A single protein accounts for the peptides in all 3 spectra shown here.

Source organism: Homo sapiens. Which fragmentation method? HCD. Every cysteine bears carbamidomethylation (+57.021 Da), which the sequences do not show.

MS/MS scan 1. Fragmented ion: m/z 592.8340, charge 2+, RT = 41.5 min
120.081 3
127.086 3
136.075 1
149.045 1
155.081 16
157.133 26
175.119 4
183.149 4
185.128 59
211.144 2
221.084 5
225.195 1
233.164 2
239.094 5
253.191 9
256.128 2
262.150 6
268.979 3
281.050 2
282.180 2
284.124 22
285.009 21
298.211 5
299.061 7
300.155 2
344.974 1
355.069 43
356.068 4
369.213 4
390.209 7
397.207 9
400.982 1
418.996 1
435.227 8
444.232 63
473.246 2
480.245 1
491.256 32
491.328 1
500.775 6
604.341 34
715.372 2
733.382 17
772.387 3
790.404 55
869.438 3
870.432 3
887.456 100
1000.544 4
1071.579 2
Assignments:
int. PG-CO: 127.09
int. PG: 155.08
a2: 157.13
y1: 175.12
int. LP-CO: 183.15
b2: 185.13
int. LP: 211.14
y2: 262.15
int. ALP: 282.18
int. PGE: 284.12
b3: 298.21
int. GEL: 300.16
y3: 390.21
int. LPGE: 397.21
y8-H2O(2+): 435.23
y8(2+): 444.23
y4-H2O: 473.25
y4: 491.26
y9(2+): 500.78
y5: 604.34
y6-H2O: 715.37
y6: 733.38
y7-H2O: 772.39
y7: 790.40
y8-H2O: 869.44
y8-NH3: 870.43
y8: 887.46
y9: 1000.54
y10: 1071.58
Top hit: LALPGELTQSR (99%)

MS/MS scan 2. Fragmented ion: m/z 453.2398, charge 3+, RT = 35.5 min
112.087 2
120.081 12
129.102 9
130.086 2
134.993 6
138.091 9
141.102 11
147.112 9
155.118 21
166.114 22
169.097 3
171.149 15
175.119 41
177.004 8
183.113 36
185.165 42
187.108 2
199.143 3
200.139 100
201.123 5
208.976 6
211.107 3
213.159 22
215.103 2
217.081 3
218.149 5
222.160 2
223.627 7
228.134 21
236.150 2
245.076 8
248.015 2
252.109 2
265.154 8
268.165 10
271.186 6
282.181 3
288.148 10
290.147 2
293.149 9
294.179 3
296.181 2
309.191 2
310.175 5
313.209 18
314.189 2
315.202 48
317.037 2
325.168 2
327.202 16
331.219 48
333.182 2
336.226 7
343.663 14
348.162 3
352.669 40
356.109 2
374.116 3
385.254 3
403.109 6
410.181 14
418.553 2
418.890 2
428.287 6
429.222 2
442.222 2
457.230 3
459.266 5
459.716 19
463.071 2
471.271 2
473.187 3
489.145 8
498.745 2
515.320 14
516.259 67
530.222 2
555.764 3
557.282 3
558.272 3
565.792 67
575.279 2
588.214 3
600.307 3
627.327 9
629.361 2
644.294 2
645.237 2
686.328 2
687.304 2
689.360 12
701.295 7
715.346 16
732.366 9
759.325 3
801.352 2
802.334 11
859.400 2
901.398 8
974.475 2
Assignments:
imm R-NH3: 112.09
y2(2+): 166.11
y1: 175.12
int. LV-CO: 185.17
int. VD-CO: 187.11
a2: 200.14
b2-NH3: 211.11
int. LV: 213.16
int. VD: 215.10
int. DE-CO: 217.08
y3(2+): 223.63
b2: 228.13
int. DE: 245.08
y4(2+): 288.15
b3-H2O: 309.19
b3-NH3: 310.18
y2-H2O: 313.21
y2-NH3: 314.19
b3: 327.20
y2: 331.22
y5-H2O(2+): 343.66
y5(2+): 352.67
int. DEE-H2O: 356.11
int. DEE: 374.12
y6(2+): 410.18
y3-NH3: 429.22
int. LVDE: 457.23
y7(2+): 459.72
int. VDEE: 473.19
int. DEED: 489.15
y8(2+): 516.26
int. EEDR: 530.22
y4-H2O: 557.28
y9(2+): 565.79
y5-NH3: 687.30
y6-H2O: 801.35
y6-NH3: 802.33
y7-NH3: 901.40
Top hit: NLVLVDEEDRR (99%)

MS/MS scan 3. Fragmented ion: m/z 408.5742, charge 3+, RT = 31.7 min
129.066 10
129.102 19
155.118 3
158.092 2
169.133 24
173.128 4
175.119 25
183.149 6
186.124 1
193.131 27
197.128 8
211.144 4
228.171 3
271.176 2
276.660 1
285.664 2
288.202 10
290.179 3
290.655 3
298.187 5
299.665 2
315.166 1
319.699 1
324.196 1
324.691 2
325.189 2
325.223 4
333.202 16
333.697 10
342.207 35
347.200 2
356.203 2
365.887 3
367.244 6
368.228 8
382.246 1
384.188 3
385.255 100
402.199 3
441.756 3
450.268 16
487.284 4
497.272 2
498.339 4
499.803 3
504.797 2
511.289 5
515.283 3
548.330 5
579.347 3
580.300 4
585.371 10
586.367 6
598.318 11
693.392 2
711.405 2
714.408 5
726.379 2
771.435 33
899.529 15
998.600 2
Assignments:
b2: 129.07
y1-NH3: 158.09
int. PV-CO: 169.13
y1: 175.12
int. IP-CO: 183.15
int. KG: 186.12
y3(2+): 193.13
int. PV: 197.13
int. IP: 211.14
int. VK: 228.17
y2-NH3: 271.18
y2: 288.20
int. KGE: 315.17
b4: 325.19
int. PVK: 325.22
y10(3+): 365.89
y3-H2O: 367.24
y3-NH3: 368.23
int. PVKG: 382.25
y3: 385.26
int. KGES: 402.20
y8-NH3(2+): 441.76
y8(2+): 450.27
y4: 498.34
y9(2+): 499.80
int. PVKGE: 511.29
y10(2+): 548.33
y5: 585.37
int. PVKGES: 598.32
y6: 714.41
b8: 726.38
y7: 771.44
y8: 899.53
y9: 998.60
Top hit: GAPVKGESIPIR (99%)

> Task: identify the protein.
Vacuolar protein sorting-associated protein 26A (VPS26A, O75436).

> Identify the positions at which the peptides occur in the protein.
LALPGELTQSR (95-105), GAPVKGESIPIR (238-249), NLVLVDEEDRR (275-285).

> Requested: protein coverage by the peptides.
34 of 327 residues (10%).